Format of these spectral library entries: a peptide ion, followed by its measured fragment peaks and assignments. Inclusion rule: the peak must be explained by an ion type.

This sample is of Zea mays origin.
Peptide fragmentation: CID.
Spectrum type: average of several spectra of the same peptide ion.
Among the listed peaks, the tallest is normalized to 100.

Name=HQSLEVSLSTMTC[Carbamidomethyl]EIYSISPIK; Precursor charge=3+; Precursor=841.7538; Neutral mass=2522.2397
357.247 [38.0][y3] 438.725 [29.2][b8-18^2] 444.272 [69.7][y4] 447.728 [17.7][b8^2] 466.231 [15.5][b4]
491.249 [19.5][b9^2] 532.763 [30.1][b10-18^2] 533.266 [33.6][b10-17^2] 541.769 [16.8][b10^2] 557.359 [25.8][y5]
595.274 [53.4][b5] 598.284 [30.5][b11-18^2] 605.308 [19.4][y10^2] 644.387 [62.4][y6] 655.821 [28.1][y11^2]
657.807 [18.7][b12^2] 694.339 [70.9][b6] 763.361 [52.0][b7-18] 781.376 [36.5][b7] 807.451 [100.0][y7]
836.071 [30.4][p-17^3] 849.890 [11.3][b15-18^2] 876.445 [25.5][b8-18] 894.457 [56.4][b8] 920.532 [42.8][y8]
963.473 [15.5][b9-18] 964.475 [16.8][b9-17] 981.485 [22.8][b9] 1049.573 [39.7][y9] 1064.522 [27.4][b10-18]
1082.537 [25.4][b10] 1209.606 [27.8][y10] 1213.568 [16.5][b11] 1310.659 [25.3][y11] 1314.620 [11.3][b12]
Assignment confidence: very high

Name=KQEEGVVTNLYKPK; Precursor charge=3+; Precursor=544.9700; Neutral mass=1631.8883
244.161 [11.5][y2] 292.159 [7.1][int. YK] 329.175 [7.6][int. TNL] 372.253 [13.3][y3] 432.245 [7.2][y7^2]
515.238 [9.3][b4] 535.315 [32.7][y4] 539.288 [6.8][p-17^3] 554.248 [7.2][b5-18] 572.258 [38.4][b5]
643.329 [19.4][a6] 648.397 [28.3][y5] 653.315 [12.2][b6-18] 654.302 [13.9][b6-17] 671.325 [100.0][b6]
742.398 [9.3][a7] 743.887 [5.3][b13^2] 744.382 [5.4][y13-17^2] 745.414 [10.8][y6-17] 762.439 [40.6][y6]
770.392 [40.3][b7] 846.460 [18.3][y7-17] 853.428 [9.6][b8-18] 863.485 [48.0][y7] 871.437 [9.1][b8]
945.525 [7.2][y8-17] 962.554 [12.0][y8] 985.480 [12.2][b9]
Assignment confidence: very high

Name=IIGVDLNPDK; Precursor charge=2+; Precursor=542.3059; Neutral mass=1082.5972
199.176 [3.1][a2] 227.171 [2.1][b2] 284.191 [3.8][b3] 342.171 [2.4][y3-17] 359.197 [4.6][y3]
456.213 [1.7][y4-17] 473.239 [5.6][y4] 485.761 [2.2][y9^2] 498.284 [1.4][b5] 586.321 [13.4][y5]
684.322 [1.1][y6-17] 701.347 [27.7][y6] 800.414 [8.0][y7] 839.424 [1.6][y8-18] 840.412 [2.1][y8-17]
857.435 [100.0][y8] 970.517 [12.1][y9]
Assignment confidence: very high